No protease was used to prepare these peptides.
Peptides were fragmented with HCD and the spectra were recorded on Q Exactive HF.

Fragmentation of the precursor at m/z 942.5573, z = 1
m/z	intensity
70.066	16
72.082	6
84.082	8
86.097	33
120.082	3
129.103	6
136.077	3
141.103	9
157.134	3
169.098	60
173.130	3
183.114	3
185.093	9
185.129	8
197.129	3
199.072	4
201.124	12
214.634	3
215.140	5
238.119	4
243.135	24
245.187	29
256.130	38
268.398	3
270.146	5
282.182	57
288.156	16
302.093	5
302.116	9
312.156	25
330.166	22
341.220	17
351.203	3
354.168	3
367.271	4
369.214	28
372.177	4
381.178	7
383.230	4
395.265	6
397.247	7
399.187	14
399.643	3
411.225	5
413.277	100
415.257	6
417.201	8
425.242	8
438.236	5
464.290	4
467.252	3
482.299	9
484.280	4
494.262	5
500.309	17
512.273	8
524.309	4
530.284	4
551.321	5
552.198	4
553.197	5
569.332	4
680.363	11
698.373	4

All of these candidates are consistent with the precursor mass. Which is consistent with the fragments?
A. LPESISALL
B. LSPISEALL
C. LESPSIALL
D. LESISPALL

D, sequence LESISPALL. Tally of matched b and y ions: 2 for A, 3 for B, 4 for C and 7 for D.

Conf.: high, 99%
Peak assignments: [(70.066, "Imm-P"), (86.097, "Imm-L/I"), (215.140, "a2"), (238.119, "internal SPA-H2O"), (243.135, "b2"), (245.187, "y2"), (256.130, "internal SPA"), (270.146, "internal SIS-H2O"), (282.182, "internal PAL"), (288.156, "internal SIS"), (330.166, "b3"), (369.214, "internal ISPA"), (395.265, "y4-H2O"), (413.277, "y4"), (417.201, "internal ESIS"), (425.242, "b4-H2O"), (482.299, "y5-H2O"), (500.309, "y5"), (512.273, "b5-H2O"), (530.284, "b5"), (680.363, "b7-H2O"), (698.373, "b7")]